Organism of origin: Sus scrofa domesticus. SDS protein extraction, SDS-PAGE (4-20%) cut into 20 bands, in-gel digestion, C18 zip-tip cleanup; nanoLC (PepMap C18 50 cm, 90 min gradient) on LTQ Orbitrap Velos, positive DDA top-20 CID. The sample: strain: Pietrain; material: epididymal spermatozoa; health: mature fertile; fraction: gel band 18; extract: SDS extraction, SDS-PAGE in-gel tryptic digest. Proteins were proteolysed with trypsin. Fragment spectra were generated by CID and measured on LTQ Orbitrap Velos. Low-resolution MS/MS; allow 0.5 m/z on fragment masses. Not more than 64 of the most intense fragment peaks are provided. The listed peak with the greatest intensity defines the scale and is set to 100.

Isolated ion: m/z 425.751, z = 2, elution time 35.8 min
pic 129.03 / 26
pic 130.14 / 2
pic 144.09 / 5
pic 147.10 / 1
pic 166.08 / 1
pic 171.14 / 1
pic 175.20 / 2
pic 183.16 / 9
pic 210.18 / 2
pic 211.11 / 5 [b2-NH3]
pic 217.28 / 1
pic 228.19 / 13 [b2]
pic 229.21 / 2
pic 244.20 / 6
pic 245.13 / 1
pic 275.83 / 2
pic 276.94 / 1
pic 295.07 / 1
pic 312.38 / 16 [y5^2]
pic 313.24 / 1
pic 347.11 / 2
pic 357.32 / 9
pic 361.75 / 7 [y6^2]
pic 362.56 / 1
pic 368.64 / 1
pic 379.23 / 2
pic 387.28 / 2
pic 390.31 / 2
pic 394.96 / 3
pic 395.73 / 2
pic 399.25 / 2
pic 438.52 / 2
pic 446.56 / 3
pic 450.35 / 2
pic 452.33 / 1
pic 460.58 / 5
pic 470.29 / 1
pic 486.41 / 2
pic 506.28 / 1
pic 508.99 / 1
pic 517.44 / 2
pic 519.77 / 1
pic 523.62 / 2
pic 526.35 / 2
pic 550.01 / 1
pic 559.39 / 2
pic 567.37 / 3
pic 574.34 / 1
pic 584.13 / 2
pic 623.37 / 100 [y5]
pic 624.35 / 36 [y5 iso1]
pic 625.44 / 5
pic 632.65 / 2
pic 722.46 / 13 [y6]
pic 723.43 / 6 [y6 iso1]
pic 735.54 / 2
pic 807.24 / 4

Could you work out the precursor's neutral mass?
It is 849.487 Da, since (m/z − 1.00728) × 2 gives that value.

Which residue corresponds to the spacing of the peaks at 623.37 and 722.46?
The distance between the peaks is 99.09, which fits the residue mass of valine (V), 99.07.

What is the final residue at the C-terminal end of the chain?
R, arginine.

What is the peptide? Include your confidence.
KVPFFGR
How sure: 0.99

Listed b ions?
b2.

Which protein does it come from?
Prokineticin 2 (PROK2, A0A4X1VA03), residues 88 to 94.

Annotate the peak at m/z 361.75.
What appears at m/z 361.75 is y6^2, namely the last 6 residues (VPFFGR), charge 2+.